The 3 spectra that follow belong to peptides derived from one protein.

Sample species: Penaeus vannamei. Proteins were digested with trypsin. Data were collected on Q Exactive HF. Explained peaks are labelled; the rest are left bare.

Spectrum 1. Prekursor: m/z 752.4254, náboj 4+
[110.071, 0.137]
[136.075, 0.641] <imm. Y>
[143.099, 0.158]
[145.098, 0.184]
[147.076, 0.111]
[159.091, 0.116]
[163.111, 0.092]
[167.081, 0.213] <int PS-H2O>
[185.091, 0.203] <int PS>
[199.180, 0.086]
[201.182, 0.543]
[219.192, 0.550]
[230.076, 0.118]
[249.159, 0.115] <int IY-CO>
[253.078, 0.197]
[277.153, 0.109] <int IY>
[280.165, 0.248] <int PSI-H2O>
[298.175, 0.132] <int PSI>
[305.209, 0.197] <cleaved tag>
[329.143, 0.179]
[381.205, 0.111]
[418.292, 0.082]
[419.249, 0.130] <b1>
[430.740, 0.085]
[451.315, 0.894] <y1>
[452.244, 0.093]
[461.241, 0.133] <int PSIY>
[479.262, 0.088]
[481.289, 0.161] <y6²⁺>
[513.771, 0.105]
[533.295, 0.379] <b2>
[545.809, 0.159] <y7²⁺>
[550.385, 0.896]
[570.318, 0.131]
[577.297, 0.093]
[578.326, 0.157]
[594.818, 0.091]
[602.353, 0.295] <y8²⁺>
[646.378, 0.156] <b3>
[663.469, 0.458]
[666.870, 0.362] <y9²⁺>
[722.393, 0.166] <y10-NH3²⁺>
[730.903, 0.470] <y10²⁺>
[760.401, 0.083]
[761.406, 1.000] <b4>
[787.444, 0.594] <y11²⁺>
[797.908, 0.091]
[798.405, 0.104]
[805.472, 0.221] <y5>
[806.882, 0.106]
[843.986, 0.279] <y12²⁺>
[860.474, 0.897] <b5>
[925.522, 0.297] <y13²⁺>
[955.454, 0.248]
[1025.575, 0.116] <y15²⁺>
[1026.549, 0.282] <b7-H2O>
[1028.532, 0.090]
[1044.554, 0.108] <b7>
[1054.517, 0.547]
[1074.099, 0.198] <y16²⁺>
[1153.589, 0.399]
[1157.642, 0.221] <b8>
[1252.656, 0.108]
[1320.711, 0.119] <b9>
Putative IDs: {"[iTRAQ8plex]-NNIDVPSIYILQELERPGAEK[iTRAQ8plex]": "firm, 99%"}

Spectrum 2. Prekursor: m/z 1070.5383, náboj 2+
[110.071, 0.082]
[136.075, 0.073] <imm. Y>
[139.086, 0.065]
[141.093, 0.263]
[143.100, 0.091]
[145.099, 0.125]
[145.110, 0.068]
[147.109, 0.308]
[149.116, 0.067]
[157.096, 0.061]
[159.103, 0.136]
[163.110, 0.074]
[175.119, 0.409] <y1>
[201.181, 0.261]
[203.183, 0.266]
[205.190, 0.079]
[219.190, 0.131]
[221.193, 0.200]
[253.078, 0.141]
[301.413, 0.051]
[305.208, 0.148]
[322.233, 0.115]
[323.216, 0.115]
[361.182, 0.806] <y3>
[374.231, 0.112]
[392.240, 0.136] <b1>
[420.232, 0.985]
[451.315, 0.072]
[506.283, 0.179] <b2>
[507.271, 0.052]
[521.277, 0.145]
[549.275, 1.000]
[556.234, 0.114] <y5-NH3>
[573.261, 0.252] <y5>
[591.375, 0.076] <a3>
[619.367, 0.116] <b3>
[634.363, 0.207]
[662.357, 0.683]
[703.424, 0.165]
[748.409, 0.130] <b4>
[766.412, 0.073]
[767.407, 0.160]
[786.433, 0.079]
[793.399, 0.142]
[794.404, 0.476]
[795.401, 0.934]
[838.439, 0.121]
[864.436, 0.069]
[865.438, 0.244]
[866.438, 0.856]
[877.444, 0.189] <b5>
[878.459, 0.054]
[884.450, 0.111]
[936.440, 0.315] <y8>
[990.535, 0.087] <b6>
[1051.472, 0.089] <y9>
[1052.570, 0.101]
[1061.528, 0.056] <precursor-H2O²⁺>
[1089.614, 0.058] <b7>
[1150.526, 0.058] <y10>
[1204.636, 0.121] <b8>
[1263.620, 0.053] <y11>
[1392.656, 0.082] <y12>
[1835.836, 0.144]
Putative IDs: {"[iTRAQ8plex]-SNLEELVDYTVPDGER": "firm, 99%"}

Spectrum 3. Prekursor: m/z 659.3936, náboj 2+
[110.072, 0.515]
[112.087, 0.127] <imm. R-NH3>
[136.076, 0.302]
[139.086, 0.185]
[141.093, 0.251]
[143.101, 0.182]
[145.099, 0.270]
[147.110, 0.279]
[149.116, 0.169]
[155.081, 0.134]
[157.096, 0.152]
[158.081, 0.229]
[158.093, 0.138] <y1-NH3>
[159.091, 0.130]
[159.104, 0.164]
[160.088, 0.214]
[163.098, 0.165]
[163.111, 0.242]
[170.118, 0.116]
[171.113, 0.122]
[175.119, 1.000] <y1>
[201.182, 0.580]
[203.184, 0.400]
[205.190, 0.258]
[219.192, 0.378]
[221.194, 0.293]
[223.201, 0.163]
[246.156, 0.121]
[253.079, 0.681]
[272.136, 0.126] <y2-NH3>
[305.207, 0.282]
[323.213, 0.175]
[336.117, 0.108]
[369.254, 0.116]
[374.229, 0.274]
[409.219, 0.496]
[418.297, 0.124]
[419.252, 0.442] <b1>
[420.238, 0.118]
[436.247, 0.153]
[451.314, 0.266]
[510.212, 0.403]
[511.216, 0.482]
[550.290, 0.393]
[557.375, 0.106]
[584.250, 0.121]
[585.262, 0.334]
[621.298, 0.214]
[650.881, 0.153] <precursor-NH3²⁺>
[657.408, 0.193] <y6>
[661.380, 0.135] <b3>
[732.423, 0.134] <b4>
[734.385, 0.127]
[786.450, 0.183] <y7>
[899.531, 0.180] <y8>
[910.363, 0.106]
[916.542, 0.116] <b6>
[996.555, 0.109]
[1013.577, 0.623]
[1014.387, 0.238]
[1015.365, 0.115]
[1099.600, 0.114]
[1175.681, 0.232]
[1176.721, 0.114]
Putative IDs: {"[iTRAQ8plex]-NIEALALNR": "firm, 99%"}

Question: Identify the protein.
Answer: ATP-dependent DNA helicase 2 subunit 1 (C7M84_006712, A0A3R7R0D2).

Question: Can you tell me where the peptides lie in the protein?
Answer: NNIDVPSIYILQELERPGAEK (92-112), NIEALALNR (468-476), SNLEELVDYTVPDGER (477-492).

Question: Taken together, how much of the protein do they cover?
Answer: 46 of its 590 residues (8%).